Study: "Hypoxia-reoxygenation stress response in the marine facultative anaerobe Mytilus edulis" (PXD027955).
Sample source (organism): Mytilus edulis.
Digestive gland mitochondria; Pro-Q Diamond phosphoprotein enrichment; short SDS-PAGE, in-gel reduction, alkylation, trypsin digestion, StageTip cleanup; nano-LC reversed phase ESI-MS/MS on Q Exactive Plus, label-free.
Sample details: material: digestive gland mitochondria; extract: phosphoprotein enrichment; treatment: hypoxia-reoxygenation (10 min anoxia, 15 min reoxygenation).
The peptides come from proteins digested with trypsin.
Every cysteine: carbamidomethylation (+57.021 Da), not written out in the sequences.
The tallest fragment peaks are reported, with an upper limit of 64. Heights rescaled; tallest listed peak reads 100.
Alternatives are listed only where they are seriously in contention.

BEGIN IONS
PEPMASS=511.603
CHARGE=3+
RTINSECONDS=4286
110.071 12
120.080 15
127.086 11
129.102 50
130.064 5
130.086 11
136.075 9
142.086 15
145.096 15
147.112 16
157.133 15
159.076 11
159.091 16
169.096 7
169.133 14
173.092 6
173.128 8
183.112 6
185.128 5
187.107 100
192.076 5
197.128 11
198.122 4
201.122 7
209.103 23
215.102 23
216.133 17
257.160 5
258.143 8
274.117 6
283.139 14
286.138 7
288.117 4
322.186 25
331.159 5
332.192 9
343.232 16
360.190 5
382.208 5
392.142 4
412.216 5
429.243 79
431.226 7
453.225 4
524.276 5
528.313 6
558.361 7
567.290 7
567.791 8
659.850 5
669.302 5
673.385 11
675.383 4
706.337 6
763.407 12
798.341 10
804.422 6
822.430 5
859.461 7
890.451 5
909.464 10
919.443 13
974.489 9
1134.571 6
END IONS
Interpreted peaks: 120.080 is F immonium; 129.102 is y1-H2O; 130.086 is y1-NH3; 147.112 is y1; 157.133 is internal-AI-CO; 169.133 is internal-VP-CO; 173.128 is internal-IS-CO; 183.112 is internal-IS-H2O; 185.128 is internal-AI; 187.107 is a2; 197.128 is internal-VP; 198.122 is internal-SK-H2O; 201.122 is internal-IS; 215.102 is b2; 216.133 is internal-SK; 257.160 is y2-H2O; 258.143 is a3; 283.139 is internal-PGQ; 286.138 is b3; 331.159 is internal-SKD; 332.192 is y3; 382.208 is internal-VPGQ; 392.142 is internal-DEF; 412.216 is y4-NH3; 429.243 is y4; 524.276 is y9 2+; 528.313 is y5; 567.791 is y10 2+; 659.850 is y12 2+; 675.383 is y6; 804.422 is y7; 919.443 is y8; 1134.571 is y10
What it could be:
* DVAISKDEFVPGQK (very strong, 99%)
Modifications: none
Chemical formula: C68H109N17O23
Calculated mass: 1531.7882 Da
Intensity explained: 63%
Bonds covered: 11 of 13
Neutral mass: 1531.787 Da